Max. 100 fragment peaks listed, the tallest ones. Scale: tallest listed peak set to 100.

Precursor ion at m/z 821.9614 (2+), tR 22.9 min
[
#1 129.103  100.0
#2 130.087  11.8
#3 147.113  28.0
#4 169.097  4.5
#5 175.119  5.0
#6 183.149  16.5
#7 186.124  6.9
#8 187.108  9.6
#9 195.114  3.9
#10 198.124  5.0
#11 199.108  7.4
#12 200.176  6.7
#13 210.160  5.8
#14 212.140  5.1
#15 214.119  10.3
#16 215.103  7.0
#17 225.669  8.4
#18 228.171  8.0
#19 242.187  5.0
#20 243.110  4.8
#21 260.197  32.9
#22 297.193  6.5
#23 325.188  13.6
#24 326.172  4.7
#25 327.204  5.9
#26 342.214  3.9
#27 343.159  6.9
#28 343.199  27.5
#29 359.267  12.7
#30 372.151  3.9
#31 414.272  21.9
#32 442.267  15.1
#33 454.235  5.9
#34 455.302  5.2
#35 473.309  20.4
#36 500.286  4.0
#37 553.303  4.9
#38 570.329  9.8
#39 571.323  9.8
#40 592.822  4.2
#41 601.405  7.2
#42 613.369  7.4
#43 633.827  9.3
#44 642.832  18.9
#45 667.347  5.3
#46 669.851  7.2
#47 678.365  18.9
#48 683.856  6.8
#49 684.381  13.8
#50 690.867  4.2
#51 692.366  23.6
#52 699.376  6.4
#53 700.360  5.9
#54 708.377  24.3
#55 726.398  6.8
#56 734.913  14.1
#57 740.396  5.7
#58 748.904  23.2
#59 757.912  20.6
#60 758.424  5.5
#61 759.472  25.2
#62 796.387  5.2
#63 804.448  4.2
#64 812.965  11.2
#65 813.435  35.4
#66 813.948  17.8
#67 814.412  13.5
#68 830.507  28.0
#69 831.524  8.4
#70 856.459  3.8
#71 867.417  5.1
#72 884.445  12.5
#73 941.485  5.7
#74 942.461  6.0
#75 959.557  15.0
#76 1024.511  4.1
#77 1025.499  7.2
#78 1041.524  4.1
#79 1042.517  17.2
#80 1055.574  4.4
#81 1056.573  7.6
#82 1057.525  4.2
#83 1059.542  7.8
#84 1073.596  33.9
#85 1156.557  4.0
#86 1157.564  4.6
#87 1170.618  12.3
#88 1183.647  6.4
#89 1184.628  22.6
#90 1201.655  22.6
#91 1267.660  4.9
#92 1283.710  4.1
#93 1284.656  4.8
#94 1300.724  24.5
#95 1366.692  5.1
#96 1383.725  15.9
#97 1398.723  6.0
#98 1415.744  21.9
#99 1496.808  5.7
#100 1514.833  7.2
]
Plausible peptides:
#1 KVDVQNEAGTKNVIK [99%]
Mods: none
Elemental formula: C70H123N21O24
Explained intensity: 74%
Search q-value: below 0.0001
What each peak is: y1-18 = 129.10 | y1-17 = 130.09 | y1 = 147.11 | int. NV-28 = 186.12 | int. VD-28 = 187.11 | a2 = 200.18 | b2-18 = 210.16 | int. NV = 214.12 | int. VD = 215.10 | b2 = 228.17 | y2-18 = 242.19 | int. QN = 243.11 | y2 = 260.20 | b3-18 = 325.19 | b3-17 = 326.17 | int. NVI = 327.20 | int. KNV = 342.21 | int. DVQ = 343.16 | b3 = 343.20 | y3 = 359.27 | int. QNE = 372.15 | a4 = 414.27 | b4 = 442.27 | y4 = 473.31 | b5-17 = 553.30 | b5 = 570.33 | y11-17^2 = 592.82 | y5 = 601.41 | b12-18^2 = 633.83 | b12^2 = 642.83 | b6-17 = 667.35 | b13-17^2 = 683.86 | b13^2 = 692.37 | y13-18^2 = 699.38 | y13^2 = 708.38 | b14-17^2 = 740.40 | b14^2 = 748.90 | y14^2 = 757.91 | y7 = 759.47 | b7-17 = 796.39 | y8 = 830.51 | a8 = 856.46 | b8-17 = 867.42 | b8 = 884.45 | y9 = 959.56 | b10-18 = 1024.51 | b10-17 = 1025.50 | b10 = 1042.52 | y10-18 = 1055.57 | y10-17 = 1056.57 | y10 = 1073.60 | b11 = 1170.62 | y11-18 = 1183.65 | y11-17 = 1184.63 | y11 = 1201.66 | y12-17 = 1283.71 | b12 = 1284.66 | y12 = 1300.72 | b13-17 = 1366.69 | b13 = 1383.73 | y13-17 = 1398.72 | y13 = 1415.74 | b14 = 1496.81 | y14 = 1514.83

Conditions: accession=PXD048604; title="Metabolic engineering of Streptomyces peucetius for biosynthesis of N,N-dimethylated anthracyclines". Material from Streptomyces peucetius subsp. caesius was analysed. Digestion was done with trypsin. Spectra were acquired by HCD fragmentation; the instrument was Q Exactive HF.